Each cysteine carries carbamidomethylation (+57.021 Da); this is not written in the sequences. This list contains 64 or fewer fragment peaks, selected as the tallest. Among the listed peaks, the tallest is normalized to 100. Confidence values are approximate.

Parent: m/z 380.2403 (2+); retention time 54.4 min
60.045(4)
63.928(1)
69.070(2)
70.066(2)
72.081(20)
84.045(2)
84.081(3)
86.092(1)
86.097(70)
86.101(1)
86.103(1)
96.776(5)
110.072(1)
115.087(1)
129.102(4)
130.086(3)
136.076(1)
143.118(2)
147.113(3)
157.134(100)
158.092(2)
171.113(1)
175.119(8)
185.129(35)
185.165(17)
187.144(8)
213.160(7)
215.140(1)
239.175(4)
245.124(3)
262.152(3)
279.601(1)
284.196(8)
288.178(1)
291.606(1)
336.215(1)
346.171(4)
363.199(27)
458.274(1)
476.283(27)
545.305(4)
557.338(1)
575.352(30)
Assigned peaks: 175.12 -> y1 +R, 262.15 -> y2 +S, 363.20 -> y3 +T, 476.28 -> y4 +I, 575.35 -> y5 +V, 288.18 -> y5 2+, 185.13 -> b2 +AI, 284.20 -> b3 +V, 158.09 -> y1-NH3, 245.12 -> y2-NH3, 346.17 -> y3-NH3, 458.27 -> y4-H2O, 557.34 -> y5-H2O, 157.13 -> a2, 185.17 -> internal IV-CO, 187.14 -> internal IT-CO, 213.16 -> internal IV, 215.14 -> internal IT, 60.05 -> imm(S), 72.08 -> imm(V), 86.10 -> imm(L/I)
Peptide: AIVITSR [very high, 99%]
Elemental formula: C33H62N10O10
Theoretical neutral mass: 758.4650 Da
Mass error: +1.3 ppm
Intensity explained: 89%
From protein: FMN-dependent NADH:quinone oxidoreductase (azoR, Q8X9S9)
Position in protein: 135-141
Protein's organism: Escherichia coli
Stretches of unproven order: A1-I2

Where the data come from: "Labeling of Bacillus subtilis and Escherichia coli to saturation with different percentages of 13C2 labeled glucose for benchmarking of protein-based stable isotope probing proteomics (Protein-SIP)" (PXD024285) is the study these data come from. Species listed for the study: Escherichia coli and Bacillus subtilis subsp. subtilis 6051-HGW. The sample: strain: K12; material: cells; medium: M9 minimal medium with glucose; treatment: glucose-2-13C labeling; dose: 0% 13C2 glucose (natural abundance). The peptides come from proteins digested with trypsin. Acquired on Q Exactive Plus with HCD.